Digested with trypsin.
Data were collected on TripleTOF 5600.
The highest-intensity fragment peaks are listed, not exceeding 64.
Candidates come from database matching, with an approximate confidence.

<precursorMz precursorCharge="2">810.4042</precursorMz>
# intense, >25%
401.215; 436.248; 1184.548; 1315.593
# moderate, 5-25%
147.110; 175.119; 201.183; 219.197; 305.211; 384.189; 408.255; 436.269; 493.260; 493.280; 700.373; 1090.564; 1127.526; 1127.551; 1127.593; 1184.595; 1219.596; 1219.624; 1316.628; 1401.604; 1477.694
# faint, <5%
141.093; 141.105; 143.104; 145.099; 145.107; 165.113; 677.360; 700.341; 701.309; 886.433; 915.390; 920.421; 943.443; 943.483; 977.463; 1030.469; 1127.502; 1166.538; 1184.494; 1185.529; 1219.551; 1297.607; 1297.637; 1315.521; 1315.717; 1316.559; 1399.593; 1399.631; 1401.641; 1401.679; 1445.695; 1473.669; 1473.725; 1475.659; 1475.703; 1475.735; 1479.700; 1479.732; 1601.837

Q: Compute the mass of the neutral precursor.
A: Result 1618.794 Da; calc: (m/z − 1.00728) × 2.

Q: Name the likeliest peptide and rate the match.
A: [iTRAQ8plex]-MGPSGGEGLEPER
Probability: 99%

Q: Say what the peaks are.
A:
175.12  y1
305.21  intact tag
384.19  y3-NH3
401.22  y3
408.26  a1
436.25  b1
493.28  b2
677.36  b4
700.37  y6
886.43  y8
943.44  y9
977.46  b8
1030.47  y10
1090.56  b9
1127.53  y11
1166.54  y12-H2O
1184.55  y12
1219.60  b10
1316.63  b11
1445.70  b12

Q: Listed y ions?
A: y1, y3, y6, y8, y9, y10, y11 and y12.

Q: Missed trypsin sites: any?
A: No site was missed.

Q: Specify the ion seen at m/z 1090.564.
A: The m/z 1090.564 peak is b9, meaning the first 9 residues (MGPSGGEGL), charge 1+.

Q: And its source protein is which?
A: LIM and SH3 domain protein 1 (LASP1, A0ABI8AEU2), residues 131 to 143.